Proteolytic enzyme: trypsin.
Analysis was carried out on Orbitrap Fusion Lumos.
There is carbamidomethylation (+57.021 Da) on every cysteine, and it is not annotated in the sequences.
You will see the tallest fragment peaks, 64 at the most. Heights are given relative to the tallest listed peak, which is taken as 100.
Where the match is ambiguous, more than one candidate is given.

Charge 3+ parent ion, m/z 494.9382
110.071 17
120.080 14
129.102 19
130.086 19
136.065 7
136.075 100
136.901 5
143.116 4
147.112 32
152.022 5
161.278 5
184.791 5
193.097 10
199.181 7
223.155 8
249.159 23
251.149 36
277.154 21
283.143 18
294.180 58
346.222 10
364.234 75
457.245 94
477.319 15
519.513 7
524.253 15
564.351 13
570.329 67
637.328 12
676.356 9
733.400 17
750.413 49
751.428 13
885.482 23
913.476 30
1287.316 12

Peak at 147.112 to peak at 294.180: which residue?
The observed gap, 147.068, agrees with the residue mass of phenylalanine (F), 147.068.

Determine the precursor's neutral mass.
It comes to 1481.793 Da, via (m/z − 1.00728) × 3.

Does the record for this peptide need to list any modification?
Nope.

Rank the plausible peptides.
#1 LIHLSEGYIYFK, very high

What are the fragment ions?
147.112: y1
294.180: y2
457.245: y3
570.329: y4
364.234: b3
477.319: b4
564.351: b5
750.413: b7
913.476: b8
129.102: y1-H2O
130.086: y1-NH3
277.154: y2-NH3
676.356: y11-H2O^2
346.222: b3-H2O
199.181: a2
885.482: a8
223.155: int. IH-CO
251.149: int. IH
110.071: imm. H
120.080: imm. F
136.075: imm. Y